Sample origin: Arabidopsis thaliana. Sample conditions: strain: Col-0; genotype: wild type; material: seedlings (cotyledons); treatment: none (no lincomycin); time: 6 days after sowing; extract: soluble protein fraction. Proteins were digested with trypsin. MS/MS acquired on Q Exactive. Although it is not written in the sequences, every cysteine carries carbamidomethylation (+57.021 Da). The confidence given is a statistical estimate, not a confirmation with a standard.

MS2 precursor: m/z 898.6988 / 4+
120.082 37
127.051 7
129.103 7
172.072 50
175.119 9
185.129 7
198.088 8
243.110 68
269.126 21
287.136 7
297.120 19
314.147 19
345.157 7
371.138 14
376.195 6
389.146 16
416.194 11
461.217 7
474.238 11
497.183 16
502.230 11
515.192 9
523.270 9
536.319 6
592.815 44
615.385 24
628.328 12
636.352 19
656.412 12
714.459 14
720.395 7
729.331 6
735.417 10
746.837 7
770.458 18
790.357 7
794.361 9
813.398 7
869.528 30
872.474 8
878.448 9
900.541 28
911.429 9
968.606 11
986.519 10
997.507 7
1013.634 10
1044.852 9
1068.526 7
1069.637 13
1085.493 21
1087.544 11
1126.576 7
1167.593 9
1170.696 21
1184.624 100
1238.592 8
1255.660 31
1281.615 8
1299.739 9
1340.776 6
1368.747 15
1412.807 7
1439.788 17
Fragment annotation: 175.119 is y1+ +R, 376.195 is y3+ +SN, 523.270 is y4+ +F, 636.352 is y5+ +L, 735.417 is y6+ +V, 872.474 is y7+ +H, 986.519 is y8+ +N, 1184.624 is y10+ +PT, 592.815 is y10++, 1255.660 is y11+ +A, 628.328 is y11++, 1368.747 is y12+ +L, 1439.788 is y13+ +A, 720.395 is y13++, 1126.576 is y20++, 172.072 is b2+ +GN, 243.110 is b3+ +A, 314.147 is b4+ +A, 461.217 is b5+ +F, 1167.593 is y10-NH3+, 297.120 is b4-NH3+, 911.429 is b18-H2O++, 185.129 is internal AI, 120.082 is imm F
Sequences that fit:
* GNAAFSSGDFTTAINHFTEAIALAPTNHVLFSNR 0.99
PTMs: none
Calculated monoisotopic mass: 3590.7542 Da
Precursor error: +3.3 ppm
Intensity explained: 53%
Bonds covered: 16 of 33
Order not fixed by the main ion series: G1-N2, S6-I14, N15-I21, P25-T26, S32-N33